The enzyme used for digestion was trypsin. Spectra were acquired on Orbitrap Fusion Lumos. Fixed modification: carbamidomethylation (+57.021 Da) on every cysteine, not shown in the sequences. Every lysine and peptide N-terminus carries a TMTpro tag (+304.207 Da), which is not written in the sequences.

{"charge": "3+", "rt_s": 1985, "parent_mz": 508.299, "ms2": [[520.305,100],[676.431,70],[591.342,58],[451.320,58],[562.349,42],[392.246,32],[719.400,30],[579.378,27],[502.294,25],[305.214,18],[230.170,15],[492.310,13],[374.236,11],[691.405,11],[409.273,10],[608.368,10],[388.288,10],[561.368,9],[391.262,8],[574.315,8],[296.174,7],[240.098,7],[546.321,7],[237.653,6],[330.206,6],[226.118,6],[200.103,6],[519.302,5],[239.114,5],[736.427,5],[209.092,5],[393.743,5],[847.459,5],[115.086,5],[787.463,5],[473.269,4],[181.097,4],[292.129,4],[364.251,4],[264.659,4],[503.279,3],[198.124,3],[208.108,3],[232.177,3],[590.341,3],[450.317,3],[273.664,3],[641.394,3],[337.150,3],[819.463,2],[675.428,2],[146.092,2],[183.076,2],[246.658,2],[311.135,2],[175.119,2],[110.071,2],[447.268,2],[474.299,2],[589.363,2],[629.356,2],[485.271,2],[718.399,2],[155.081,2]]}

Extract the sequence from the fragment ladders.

At charge 3+, a precursor m/z of 508.299 gives a neutral mass of 1521.875 Da.

y series from the C-terminal end, starting value H2O + H+ (19.018):
y1 451.320: +432.302 = K(+304.21)
y2 579.378: +128.058 = Q
y3 676.431: +97.053 = P
The whole peptide (MH+) lies 846.45 above the last y ion, matching an unassigned stretch

b series read N-terminus first; origin at a proton (1.007):
b1 392.246: +391.239 = S with the terminal +304.21
b2 520.305: +128.059 = Q
b3 591.342: +71.037 = A
b4 719.400: +128.058 = Q
b5 847.459: +128.059 = Q
What is left from the last b ion to MH+ less water: 657.41 = an unassigned stretch

Peptide: SQAQQPQK | calculated mass: 1521.876 Da.

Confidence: 0.99
Peak labels: 520.305 [b2], 676.431 [y3], 591.342 [b3], 451.320 [y1], 562.349 [y2-NH3], 392.246 [b1], 719.400 [b4], 579.378 [y2], 502.294 [y6 2+], 305.214 [whole tag], 492.310 [a2], 691.405 [a4], 561.368 [y2-H2O], 574.315 [b3-NH3], 330.206 [y3-NH3 2+], 226.118 [QP internal], 200.103 [QA internal], 847.459 [b5], 787.463 [y4-NH3], 364.251 [a1], 503.279 [b2-NH3], 198.124 [QP-CO internal], 819.463 [a5]